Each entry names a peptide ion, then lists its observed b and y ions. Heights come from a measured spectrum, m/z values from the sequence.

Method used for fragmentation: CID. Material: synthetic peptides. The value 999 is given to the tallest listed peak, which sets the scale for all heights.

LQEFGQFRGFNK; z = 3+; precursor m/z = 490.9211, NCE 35
131.081=1 y2^2
147.113=10 y1
233.126=5 y4^2
242.150=622 b2
261.156=27 y2
311.177=9 y5^2
371.193=149 b3
384.711=29 y6^2
408.224=10 y3
448.741=32 y7^2
465.246=25 y4
477.251=293 y8^2
503.759=42 b8^2
518.261=30 b4
532.270=6 b9^2
550.785=999 y9^2
575.282=6 b5
605.804=48 b10^2
621.347=15 y5
679.336=355 y11^2
703.341=10 b6
768.415=12 y6
850.409=7 b7
896.474=2 y7
953.495=5 y8
1006.510=1 b8
1063.532=1 b9
1100.564=1 y9
1210.600=1 b10
1229.606=1 y10

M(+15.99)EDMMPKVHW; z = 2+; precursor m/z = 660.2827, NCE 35
205.097=143 y1
277.085=186 b2
342.156=309 y2
392.112=403 b3
399.210=39 y6^2
440.174=50 b7^2
441.224=104 y3
522.244=140 y8^2
523.153=379 b4
558.238=999 b9^2
569.319=109 y4
586.765=216 y9^2
654.193=31 b5
666.372=455 y5
797.413=390 y6
879.341=53 b7
928.453=323 y7
978.409=225 b8
1043.480=311 y8
1115.468=275 b9
1172.523=46 y9

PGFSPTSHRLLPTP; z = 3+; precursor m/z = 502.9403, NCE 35
155.081=6 b2
217.118=7 y2
302.150=7 b3
314.171=56 y3
348.724=2 y6^2
389.182=9 b4
406.190=7 b8^2
417.253=10 y7^2
427.255=13 y4
460.769=4 y8^2
484.241=51 b9^2
486.235=17 b5
511.293=1 y9^2
540.783=28 b10^2
559.819=4 y10^2
587.282=8 b6
597.325=264 b11^2
603.336=9 y11^2
645.851=40 b12^2
674.314=73 b7
676.870=24 y12^2
696.375=999 b13^2
696.440=999 y6
705.380=17 y13^2
811.373=1 b8
833.499=2 y7
920.531=2 y8
967.474=1 b9
1021.579=1 y9
1080.558=1 b10
1193.643=1 b11